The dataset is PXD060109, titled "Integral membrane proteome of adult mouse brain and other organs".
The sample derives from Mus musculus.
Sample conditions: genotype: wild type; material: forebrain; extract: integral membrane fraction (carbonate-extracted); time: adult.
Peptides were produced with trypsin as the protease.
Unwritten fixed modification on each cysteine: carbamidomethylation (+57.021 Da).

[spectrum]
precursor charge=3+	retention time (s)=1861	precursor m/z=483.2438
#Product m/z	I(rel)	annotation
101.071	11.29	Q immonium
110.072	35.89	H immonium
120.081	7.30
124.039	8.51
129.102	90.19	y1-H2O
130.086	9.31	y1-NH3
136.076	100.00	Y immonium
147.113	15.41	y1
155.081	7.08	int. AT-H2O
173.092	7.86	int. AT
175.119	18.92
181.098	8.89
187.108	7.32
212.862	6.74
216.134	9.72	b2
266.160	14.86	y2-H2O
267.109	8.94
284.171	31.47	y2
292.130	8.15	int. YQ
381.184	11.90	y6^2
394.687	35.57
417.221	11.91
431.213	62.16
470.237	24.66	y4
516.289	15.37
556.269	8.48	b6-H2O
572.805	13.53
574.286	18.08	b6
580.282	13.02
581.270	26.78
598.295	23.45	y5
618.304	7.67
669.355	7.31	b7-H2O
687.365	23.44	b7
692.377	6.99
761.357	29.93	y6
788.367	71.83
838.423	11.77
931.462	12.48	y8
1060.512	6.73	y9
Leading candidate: SKATEGLYQAN(deam)HK - high
Molecular formula: C62H98N18O22
Precursor mass error: -0.5 ppm
Cleavages seen: 9 of 12
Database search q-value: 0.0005
Organism: Mus musculus
Order not fixed by the main ion series: S1-K2, A3-T4, A10-N11